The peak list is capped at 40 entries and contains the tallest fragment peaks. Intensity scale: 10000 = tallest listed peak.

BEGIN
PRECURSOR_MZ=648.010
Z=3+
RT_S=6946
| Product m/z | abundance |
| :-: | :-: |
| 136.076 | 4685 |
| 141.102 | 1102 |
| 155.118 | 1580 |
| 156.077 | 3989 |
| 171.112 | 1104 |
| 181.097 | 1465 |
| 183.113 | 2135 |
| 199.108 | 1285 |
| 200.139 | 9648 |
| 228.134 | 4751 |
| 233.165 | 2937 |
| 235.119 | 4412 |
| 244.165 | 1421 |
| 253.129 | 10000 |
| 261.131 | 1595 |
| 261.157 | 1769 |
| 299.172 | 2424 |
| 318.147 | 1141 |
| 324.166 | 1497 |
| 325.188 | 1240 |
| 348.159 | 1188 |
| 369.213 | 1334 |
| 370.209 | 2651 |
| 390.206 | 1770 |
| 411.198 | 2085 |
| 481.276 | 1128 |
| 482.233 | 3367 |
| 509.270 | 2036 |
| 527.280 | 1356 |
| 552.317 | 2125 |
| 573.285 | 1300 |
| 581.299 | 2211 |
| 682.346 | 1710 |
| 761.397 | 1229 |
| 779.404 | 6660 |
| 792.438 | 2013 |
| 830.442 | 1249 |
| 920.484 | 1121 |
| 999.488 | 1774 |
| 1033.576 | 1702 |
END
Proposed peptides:
- NIAALSLM(+15.99)IGYPTVASAPH (prob. 99%)
Explained intensity: 77% | Bonds covered: 13 of 18 | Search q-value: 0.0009 | Termini: one end was not made by the enzyme
Peak assignments: 156.077 = y1 | 253.129 = y2 | 324.166 = y3 | 411.198 = y4 | 482.233 = y5 | 581.299 = y6 | 682.346 = y7 | 779.404 = y8 | 390.206 = y8++ | 999.488 = y10 | 228.134 = b2 | 299.172 = b3 | 370.209 = b4 | 830.442 = b8 | 235.119 = y2-H2O | 761.397 = y8-H2O | 552.317 = b6-H2O | 200.139 = a2 | 171.112 = IG internal | 181.097 = PT-H2O internal | 199.108 = PT internal | 318.147 = M(+15.99)IG internal | 348.159 = SLM(+15.99) internal | 369.213 = PTVA internal | 527.280 = PTVASA internal | 136.076 = Y immonium

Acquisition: The sample was prepared from Mytilus edulis. Sample conditions: material: digestive gland mitochondria; extract: phosphoprotein enrichment; treatment: hypoxia-reoxygenation (10 min anoxia, 15 min reoxygenation). Protein digestion was performed with trypsin. Instrument of acquisition: Q Exactive.